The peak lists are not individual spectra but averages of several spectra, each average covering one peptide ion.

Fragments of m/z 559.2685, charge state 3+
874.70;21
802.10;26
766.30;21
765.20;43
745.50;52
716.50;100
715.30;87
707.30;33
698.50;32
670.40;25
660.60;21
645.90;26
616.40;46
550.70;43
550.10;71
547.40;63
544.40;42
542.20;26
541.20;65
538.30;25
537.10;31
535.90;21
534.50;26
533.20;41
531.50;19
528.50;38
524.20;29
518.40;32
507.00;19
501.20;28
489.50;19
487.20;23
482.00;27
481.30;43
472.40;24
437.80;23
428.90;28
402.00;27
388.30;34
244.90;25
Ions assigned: 244.90 [b2]; 388.30 [y3]; 402.00 [b7++]; 428.90 [y7-H2O++]; 437.80 [y7++]; 472.40 [y8-H2O++]; 481.30 [y8++]; 487.20 [b4]; 501.20 [y4]; 616.40 [y5]; 715.30 [b6]; 716.50 [y12++]; 745.50 [y6]; 765.20 [b13++]
Hits: {"DELEDLSEEDLQLK": "99%"}
PTMs: none | Protein: 26S proteasome regulatory subunit rpn1 (rpn1, P87048) | Location: 41-54 | Taxon: Schizosaccharomyces pombe | Order taken from the database: D1-E2, L3-E4, D5-L6, Q12-L13

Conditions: The specimen is from Schizosaccharomyces pombe. MS/MS fragmentation: CID. Expect fragment mass errors of up to 0.5 m/z.